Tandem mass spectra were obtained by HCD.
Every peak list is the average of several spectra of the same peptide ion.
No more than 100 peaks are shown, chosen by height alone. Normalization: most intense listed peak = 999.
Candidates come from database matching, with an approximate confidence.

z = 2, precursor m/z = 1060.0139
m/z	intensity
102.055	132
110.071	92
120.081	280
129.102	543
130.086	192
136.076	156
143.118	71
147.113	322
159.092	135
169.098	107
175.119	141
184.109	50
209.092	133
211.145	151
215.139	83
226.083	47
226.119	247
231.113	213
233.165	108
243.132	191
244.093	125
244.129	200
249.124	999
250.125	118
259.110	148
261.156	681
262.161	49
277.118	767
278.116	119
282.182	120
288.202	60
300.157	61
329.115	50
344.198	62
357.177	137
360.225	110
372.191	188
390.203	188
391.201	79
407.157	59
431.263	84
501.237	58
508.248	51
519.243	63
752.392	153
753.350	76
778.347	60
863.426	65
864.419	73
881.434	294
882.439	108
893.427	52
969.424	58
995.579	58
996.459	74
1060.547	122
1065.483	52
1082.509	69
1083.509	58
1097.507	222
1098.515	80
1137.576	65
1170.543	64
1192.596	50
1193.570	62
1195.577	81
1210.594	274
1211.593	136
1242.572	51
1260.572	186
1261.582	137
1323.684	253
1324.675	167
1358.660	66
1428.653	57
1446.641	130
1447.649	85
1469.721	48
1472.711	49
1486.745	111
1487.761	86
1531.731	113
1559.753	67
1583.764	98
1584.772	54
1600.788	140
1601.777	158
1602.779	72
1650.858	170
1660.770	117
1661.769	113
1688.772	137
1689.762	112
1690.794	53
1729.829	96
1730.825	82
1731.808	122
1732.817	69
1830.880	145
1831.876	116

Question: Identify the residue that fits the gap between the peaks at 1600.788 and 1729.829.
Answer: Measured gap 129.041 versus residue mass 129.043: a match to glutamate (E).

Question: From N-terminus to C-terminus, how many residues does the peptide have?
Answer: Residues: 18.

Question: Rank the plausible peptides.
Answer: EFLENYLLTDEGLEAVNK with a sodium ion in place of a proton (+21.982 Da) (unlocalised) (confidence 99%)

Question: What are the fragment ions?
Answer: 102.06 a1+, 120.08 immonium F, 129.10 y1-H2O+, 130.09 y1-NH3+, 136.08 immonium Y, 147.11 y1+, 215.14 int(LT), 226.08 int(EN-H2O), 243.13 int(LE), 244.09 int(EN), 244.13 y2-NH3+, 249.12 a2+, 250.13 a2+ isotope, 259.11 b2-H2O+, 261.16 y2+, 262.16 y2+ isotope, 277.12 b2+, 278.12 int(NY), 300.16 int(EGL), 357.18 int(LEN), 360.23 y3+, 372.19 b3-H2O+, 390.20 b3+, 391.20 int(NYL), 407.16 int(ENY), 431.26 y4+, 501.24 b4-H2O+, 519.24 b4+, 752.39 y7+, 778.35 b6-H2O+, 863.43 y8-H2O+, 881.43 y8+, 882.44 y8+ isotope, 996.46 y9+, 1097.51 y10+, 1098.52 y10+ isotope, 1192.60 y11-H2O+, 1193.57 y11-NH3+, 1210.59 y11+, 1211.59 y11+ isotope, 1323.68 y12+, 1324.68 y12+ isotope, 1469.72 y13-NH3+, 1486.75 y13+, 1487.76 y13+ isotope, 1583.76 y14-NH3+, 1584.77 y14-NH3+ isotope, 1600.79 y14+, 1601.78 y14+ isotope, 1602.78 y14+ 2nd isotope, 1660.77 a14+, 1661.77 a14+ isotope, 1688.77 b14+, 1689.76 b14+ isotope, 1729.83 y15+, 1730.83 y15+ isotope, 1731.81 y15+ 2nd isotope, 1732.82 y15+ 3rd isotope

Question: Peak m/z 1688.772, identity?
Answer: What appears at m/z 1688.772 is b14+, namely the first 14 residues (EFLENYLLTDEGLE), charge 1+.